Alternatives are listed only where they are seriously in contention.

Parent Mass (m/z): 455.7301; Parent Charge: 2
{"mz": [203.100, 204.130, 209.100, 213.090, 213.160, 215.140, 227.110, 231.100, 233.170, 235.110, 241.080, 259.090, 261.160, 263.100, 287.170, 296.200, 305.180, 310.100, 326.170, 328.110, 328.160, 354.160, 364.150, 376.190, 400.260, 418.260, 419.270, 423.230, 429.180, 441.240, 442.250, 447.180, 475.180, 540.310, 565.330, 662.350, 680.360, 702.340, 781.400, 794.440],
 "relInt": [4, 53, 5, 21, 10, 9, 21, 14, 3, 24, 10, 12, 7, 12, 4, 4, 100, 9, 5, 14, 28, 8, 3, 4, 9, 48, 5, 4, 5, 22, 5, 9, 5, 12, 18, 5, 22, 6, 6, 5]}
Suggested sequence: ETDFLTGK
Estimated probability: 99%
Runners-up: none close
Mods: none; Mass error: +1.4 ppm; Cleavages seen: 6 of 7; From protein: Aconitate hydratase, mitochondrial (Aco2, Q9ER34); Position in protein: 510-517; Termini: one end was not made by the enzyme; Residues whose order the peaks leave open: G7-K8
Explained peaks:
204.130	y2
305.180	y3
418.260	y4
565.330	y5
680.360	y6
781.400	y7
231.100	b2
287.170	y3-H2O
400.260	y4-H2O
662.350	y6-H2O
213.090	b2-H2O
328.110	b3-H2O
475.180	b4-H2O
203.100	a2
261.160	int. FL
263.100	int. DF
364.150	int. TDF

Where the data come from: This one is from Rattus norvegicus. The digestion used trypsin. The peptides were measured on Q Exactive HF-X.